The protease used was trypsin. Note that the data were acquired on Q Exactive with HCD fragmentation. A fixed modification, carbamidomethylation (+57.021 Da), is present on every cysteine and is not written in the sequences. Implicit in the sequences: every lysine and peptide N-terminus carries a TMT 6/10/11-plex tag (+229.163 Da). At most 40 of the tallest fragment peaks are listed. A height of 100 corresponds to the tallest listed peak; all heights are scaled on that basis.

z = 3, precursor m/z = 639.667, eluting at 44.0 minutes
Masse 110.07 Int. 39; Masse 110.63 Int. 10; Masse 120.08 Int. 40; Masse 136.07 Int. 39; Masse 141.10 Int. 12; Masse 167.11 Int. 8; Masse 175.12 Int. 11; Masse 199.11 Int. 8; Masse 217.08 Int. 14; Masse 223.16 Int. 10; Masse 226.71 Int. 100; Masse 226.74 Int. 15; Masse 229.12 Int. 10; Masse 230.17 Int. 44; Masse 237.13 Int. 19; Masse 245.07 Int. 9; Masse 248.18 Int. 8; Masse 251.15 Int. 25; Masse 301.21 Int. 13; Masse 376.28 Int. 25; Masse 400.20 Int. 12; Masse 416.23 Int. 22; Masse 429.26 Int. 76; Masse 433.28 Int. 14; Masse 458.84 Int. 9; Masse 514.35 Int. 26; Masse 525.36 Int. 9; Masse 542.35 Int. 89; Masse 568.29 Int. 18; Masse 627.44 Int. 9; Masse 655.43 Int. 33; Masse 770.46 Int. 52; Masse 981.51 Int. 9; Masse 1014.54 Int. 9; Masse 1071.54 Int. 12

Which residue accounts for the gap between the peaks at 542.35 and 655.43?
Gap of 113.08 observed, consistent with residue mass 113.08 for leucine or isoleucine (L/I).

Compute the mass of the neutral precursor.
Multiplying (m/z − 1.00728) by 3 gives a neutral mass of 1915.979 Da.

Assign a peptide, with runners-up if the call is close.
AQLLDEDGPAYVHLF
Confidence: almost certain, 99%

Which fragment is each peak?
imm(H) at 110.07, imm(F) at 120.08, imm(Y) at 136.07, int DE-CO at 217.08, int HL-CO at 223.16, int LD at 229.12, tag ion at 230.17, int VH at 237.13, int DE at 245.07, int HL at 251.15, b1+ at 301.21, int YVH at 400.20, y3+ at 416.23, b2+ at 429.26, a3+ at 514.35, b3+ at 542.35, int PAYVH at 568.29, a4+ at 627.44, b4+ at 655.43, b5+ at 770.46, b7+ at 1014.54, b8+ at 1071.54